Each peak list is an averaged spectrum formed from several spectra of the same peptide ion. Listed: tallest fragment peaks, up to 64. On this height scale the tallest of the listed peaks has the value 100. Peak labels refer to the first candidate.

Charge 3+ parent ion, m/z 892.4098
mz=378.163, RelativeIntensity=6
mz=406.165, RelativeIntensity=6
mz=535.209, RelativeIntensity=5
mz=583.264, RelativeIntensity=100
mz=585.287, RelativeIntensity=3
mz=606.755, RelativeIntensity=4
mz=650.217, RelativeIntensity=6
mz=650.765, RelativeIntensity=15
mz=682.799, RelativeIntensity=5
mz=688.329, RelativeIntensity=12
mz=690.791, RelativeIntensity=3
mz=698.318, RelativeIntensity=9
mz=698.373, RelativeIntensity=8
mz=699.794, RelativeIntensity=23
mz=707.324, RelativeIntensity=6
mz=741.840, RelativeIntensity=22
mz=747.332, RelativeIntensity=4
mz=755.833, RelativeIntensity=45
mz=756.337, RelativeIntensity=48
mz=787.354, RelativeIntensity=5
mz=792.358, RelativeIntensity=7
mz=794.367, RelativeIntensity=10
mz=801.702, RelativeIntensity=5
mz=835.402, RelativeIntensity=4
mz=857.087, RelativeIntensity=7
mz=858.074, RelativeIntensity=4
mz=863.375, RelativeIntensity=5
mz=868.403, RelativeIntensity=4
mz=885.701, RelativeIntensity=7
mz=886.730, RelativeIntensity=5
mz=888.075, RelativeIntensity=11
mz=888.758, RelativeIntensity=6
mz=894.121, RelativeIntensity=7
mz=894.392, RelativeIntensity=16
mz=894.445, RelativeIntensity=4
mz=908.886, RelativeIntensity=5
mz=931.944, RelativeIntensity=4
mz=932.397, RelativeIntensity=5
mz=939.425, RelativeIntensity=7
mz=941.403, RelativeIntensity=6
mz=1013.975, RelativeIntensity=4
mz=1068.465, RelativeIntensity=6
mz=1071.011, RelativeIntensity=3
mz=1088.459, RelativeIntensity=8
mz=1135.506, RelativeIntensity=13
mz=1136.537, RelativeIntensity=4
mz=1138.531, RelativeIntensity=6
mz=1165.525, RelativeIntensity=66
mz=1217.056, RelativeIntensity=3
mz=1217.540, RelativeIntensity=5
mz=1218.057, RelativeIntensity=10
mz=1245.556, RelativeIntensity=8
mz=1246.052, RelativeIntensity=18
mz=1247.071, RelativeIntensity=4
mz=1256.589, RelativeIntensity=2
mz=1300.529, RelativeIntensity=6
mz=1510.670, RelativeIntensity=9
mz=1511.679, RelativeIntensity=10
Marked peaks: 792.358: y7 | 939.425: y8 | 1068.465: y9 | 1165.525: y10 | 583.264: y10 2+ | 688.329: y12 2+ | 794.367: y14 2+ | 931.944: y16 2+ | 1135.506: y19 2+ | 1217.056: y20 2+ | 1245.556: y21 2+ | 406.165: b4 | 535.209: b5 | 1088.459: b9 | 1300.529: b11 | 650.765: b11 2+ | 1510.670: b13 | 755.833: b13 2+ | 690.791: b12-NH3 2+ | 747.332: b13-NH3 2+ | 886.730: p-NH3 3+ | 756.337: b13 2+ isotope | 1217.540: y20 2+ isotope | 1218.057: y20 2+ 2nd isotope | 1246.052: y21 2+ isotope | 1511.679: b13 isotope
Potential peptides:
- NAGYEDYKFPDPIPEFAEQETSK [firm]
PTMs: none; Formula: C121H171N27O42; Explained intensity: 67%; Backbone bonds with an ion: 11 of 22

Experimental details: The sample was prepared from Zea mays. MS/MS fragmentation: CID.